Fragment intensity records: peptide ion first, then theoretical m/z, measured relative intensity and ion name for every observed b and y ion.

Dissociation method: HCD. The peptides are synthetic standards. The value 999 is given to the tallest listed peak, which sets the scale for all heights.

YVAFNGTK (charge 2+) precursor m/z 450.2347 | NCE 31
> 147.113, 36 y1
> 248.160, 72 y2
> 263.139, 144 b2
> 305.182, 118 y3
> 334.176, 14 b3
> 419.225, 128 y4
> 566.293, 145 y5
> 637.330, 999 y6
> 736.399, 180 y7

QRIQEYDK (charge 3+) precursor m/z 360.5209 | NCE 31
> 143.087, 25 b2++
> 147.113, 912 y1
> 199.629, 17 b3++
> 262.140, 999 y2
> 263.658, 20 b4++
> 285.167, 675 b2
> 398.251, 501 b3
> 425.203, 410 y3
> 476.248, 61 y7++
> 526.310, 113 b4
> 554.246, 162 y4
> 655.352, 57 b5
> 682.304, 20 y5
> 795.388, 32 y6
> 933.442, 19 b7

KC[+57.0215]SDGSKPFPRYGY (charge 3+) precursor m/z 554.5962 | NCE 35
> 182.081, 47 y1
> 239.103, 19 y2
> 289.133, 57 b2
> 328.164, 24 y5++
> 376.165, 21 b3
> 382.174, 10 b7++
> 401.698, 12 y6++
> 402.166, 10 y3
> 430.700, 28 b8++
> 450.224, 172 y7++
> 491.192, 82 b4
> 504.234, 16 b9++
> 514.272, 33 y8++
> 548.213, 43 b5
> 558.267, 26 y4
> 586.298, 48 y10++
> 635.245, 162 b6
> 643.812, 26 y11++
> 655.320, 861 y5
> 687.328, 97 y12++
> 763.340, 128 b7
> 767.343, 187 y13++
> 802.388, 224 y6
> 899.441, 999 y7
> 1027.536, 20 y8
> 1114.568, 8 y9
> 1171.589, 12 y10
> 1286.616, 7 y11

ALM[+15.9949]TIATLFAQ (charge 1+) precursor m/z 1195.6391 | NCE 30
> 147.076, 170 y1
> 185.128, 74 b2
> 218.114, 193 y2
> 332.164, 486 b3
> 365.182, 175 y3
> 433.212, 999 b4
> 478.266, 40 y4
> 546.296, 702 b5
> 579.314, 59 y5
> 617.333, 366 b6
> 650.351, 42 y6
> 718.380, 394 b7
> 831.464, 109 b8
> 978.533, 68 b9

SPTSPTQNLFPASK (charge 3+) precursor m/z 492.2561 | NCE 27
> 147.113, 64 y1
> 185.092, 93 b2
> 201.621, 206 y4++
> 234.145, 85 y2
> 275.155, 104 y5++
> 286.140, 69 b3
> 373.172, 193 b4
> 402.235, 999 y4
> 470.225, 61 b5
> 549.303, 330 y5
> 571.272, 143 b6
> 662.387, 70 y6
> 699.331, 204 b7
> 776.430, 122 y7
> 813.374, 391 b8
> 926.458, 203 b9

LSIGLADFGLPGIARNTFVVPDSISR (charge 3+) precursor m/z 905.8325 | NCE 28
> 175.119, 42 y1
> 201.123, 137 b2
> 314.207, 24 b3
> 337.677, 23 y6++
> 371.229, 248 b4
> 387.211, 17 y7++
> 462.267, 170 y4
> 484.313, 74 b5
> 555.350, 25 b6
> 577.294, 13 y5
> 670.377, 59 b7
> 674.347, 175 y6
> 695.875, 18 y12++
> 731.394, 84 y13++
> 773.415, 51 y7
> 787.936, 16 y14++
> 816.447, 37 y15++
> 817.445, 35 b8
> 864.973, 999 y16++
> 872.484, 62 y8
> 874.467, 42 b9
> 921.515, 146 y17++
> 922.507, 83 b18++
> 950.026, 613 y18++
> 987.551, 42 b10
> 1019.552, 30 y9
> 1023.560, 451 y19++
> 1081.074, 693 y20++
> 1116.592, 916 y21++
> 1120.600, 25 y10
> 1173.134, 133 y22++
> 1201.645, 506 y23++
> 1258.187, 47 y24++
> 1301.703, 32 y25++